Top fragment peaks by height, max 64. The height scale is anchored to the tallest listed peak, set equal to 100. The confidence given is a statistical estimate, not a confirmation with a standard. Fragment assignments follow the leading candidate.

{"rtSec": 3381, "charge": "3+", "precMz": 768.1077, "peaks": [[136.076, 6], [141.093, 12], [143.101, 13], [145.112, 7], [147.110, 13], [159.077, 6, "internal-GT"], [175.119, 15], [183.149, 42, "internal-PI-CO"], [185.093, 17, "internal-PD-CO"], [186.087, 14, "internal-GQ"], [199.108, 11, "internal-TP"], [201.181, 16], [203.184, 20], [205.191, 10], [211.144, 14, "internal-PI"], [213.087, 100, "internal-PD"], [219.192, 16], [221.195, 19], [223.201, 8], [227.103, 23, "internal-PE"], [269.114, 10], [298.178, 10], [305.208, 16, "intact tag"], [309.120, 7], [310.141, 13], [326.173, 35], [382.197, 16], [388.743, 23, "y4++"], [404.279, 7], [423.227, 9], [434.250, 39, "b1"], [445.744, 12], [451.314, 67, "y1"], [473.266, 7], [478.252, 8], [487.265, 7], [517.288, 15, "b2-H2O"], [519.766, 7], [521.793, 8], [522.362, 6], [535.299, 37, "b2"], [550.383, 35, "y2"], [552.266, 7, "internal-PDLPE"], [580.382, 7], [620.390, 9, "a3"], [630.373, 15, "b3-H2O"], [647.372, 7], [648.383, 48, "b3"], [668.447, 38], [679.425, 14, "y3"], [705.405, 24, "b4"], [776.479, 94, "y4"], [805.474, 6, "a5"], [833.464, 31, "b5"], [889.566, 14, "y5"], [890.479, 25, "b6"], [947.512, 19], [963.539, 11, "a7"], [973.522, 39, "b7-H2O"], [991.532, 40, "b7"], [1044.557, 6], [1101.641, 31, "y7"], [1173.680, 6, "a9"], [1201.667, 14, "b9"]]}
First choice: (itraq8)-ETIGQGTPIPDLPEVK(itraq8)
Match confidence: 0.99
Molecular formula: C89[13C]14H172N24[15N]2O32
Monoisotopic mass: 2301.3041 Da
Precursor error: -1.2 ppm
Matched intensity: 69%
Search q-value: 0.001
Order taken from the database: P8-I9, P10-D11

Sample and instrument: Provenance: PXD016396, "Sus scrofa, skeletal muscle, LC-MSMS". This sample is of Sus scrofa domesticus origin. Sample conditions: run type: fraction series; strain: Duroc x Landrace x Large White crossbred; material: longissimus dorsi skeletal muscle; multiplexed diets: control (1.31% lysine), lysine deficiency (0.83% lysine), lysine rescue, pooled reference; fraction: 12. Proteolytic enzyme: trypsin. Fragmentation by HCD; spectra measured on Orbitrap Fusion.